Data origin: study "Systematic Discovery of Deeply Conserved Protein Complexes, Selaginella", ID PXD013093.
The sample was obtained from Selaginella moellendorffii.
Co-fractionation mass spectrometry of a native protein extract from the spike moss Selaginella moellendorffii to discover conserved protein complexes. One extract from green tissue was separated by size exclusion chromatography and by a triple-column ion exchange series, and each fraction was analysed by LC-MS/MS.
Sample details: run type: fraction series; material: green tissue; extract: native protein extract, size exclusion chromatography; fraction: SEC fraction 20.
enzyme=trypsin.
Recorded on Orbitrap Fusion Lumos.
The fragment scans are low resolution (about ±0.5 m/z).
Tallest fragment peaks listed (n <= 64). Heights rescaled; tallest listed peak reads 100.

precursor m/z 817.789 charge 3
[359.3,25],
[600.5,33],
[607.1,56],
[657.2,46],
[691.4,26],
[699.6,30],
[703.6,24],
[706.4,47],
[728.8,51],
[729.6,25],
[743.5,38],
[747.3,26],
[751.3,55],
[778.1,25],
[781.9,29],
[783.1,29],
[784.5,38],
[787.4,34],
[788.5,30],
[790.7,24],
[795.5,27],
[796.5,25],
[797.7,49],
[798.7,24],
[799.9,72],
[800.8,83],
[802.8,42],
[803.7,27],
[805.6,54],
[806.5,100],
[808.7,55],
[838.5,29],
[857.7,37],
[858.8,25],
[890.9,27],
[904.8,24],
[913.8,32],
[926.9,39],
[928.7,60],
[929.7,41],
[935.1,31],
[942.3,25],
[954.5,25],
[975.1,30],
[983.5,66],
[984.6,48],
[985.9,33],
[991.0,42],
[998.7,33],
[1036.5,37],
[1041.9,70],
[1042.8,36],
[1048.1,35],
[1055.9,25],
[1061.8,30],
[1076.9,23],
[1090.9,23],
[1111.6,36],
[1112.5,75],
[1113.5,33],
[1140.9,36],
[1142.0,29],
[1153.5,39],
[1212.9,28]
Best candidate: RDVNDVLTALDVVLAEGLAKPDK - almost certain, 99%
Mods: none | Share of listed intensity explained: 35% | Precursor neutral mass: 2450.345 Da | Residues whose order the peaks leave open: R1-D2, V3-D5, L7-T8, A9-D11, G17-A19, P21-D22
Explained peaks: 359.3 y3, 728.8 y7, 857.7 y8, 928.7 y9, 1041.9 y10, 1140.9 y11, 926.9 y18(2+), 1090.9 y21(2+), 600.5 b5, 699.6 b6, 913.8 b8, 1212.9 b11, 607.1 b11(2+), 706.4 b13(2+), 983.5 b19(2+), 1153.5 b22(2+), 795.5 b7-17, 729.6 y7 13C, 858.8 y8 13C, 929.7 y9 13C, 1042.8 y10 13C, 1142.0 y11 13C